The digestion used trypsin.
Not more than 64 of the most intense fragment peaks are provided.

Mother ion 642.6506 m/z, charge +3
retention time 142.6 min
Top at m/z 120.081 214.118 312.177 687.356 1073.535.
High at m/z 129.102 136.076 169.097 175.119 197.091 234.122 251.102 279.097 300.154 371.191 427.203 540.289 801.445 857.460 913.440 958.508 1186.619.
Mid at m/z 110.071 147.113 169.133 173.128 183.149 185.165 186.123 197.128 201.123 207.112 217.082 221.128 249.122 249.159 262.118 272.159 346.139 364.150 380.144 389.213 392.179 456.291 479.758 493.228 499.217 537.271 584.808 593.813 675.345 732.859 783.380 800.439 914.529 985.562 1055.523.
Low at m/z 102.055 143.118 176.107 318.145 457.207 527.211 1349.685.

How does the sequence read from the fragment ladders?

Charge 3+ and m/z 642.6506 put the neutral mass of the precursor at 1924.930 Da.

We read the y series from the C-terminus, starting from water plus a proton (19.018):
y1 175.119: +156.101 = R
y2 312.177: +137.058 = H
y3 427.203: +115.026 = D
y4 540.289: +113.086 = L/I
y5 687.356: +147.067 = F
y6 800.439: +113.083 = L/I
y7 857.460: +57.021 = G
y8 958.508: +101.048 = T
y9 1073.535: +115.027 = D
y10 1186.619: +113.084 = L/I
y11 1349.685: +163.066 = Y
MH+ - last y ion: 576.25 = residues left unassigned

The steps fix [gap 576.25]YLDTGLFLDHR, where a mass stands for residues that they leave open. Leu and Ile weigh the same, so both are written L.

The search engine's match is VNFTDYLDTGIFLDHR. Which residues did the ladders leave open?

576.25 = VNFTD (calculated 576.254)
Total: 1924.932 Da calculated, 1924.930 Da from the precursor.

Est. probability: 99%
Marked peaks:
y2+: 312.18
imm. F: 120.08
b2+: 214.12
y9+: 1073.54
y5+: 687.36
imm. Y: 136.08
y7+: 857.46
y1+: 175.12
y8+: 958.51
b2-NH3+: 197.09
y4+: 540.29
y10+: 1186.62
internal-DY: 279.10
y3+: 427.20
internal-NF-CO: 234.12
internal-DY-CO: 251.10
internal-TDY: 380.14
y6+: 800.44
internal-FTD: 364.15
internal-FTD-H2O: 346.14
internal-FT-CO: 221.13
a2+: 186.12
y12++: 732.86
internal-NF: 262.12
internal-TGI: 272.16
y10++: 593.81
imm. H: 110.07
y9++: 537.27
y9-H2O+: 1055.52
internal-TD: 217.08
y13++: 783.38
internal-FT: 249.12
internal-DYL: 392.18
y8++: 479.76
y11++: 675.35
internal-TDYL: 493.23
y10-H2O++: 584.81
internal-FTDY: 527.21
y11+: 1349.69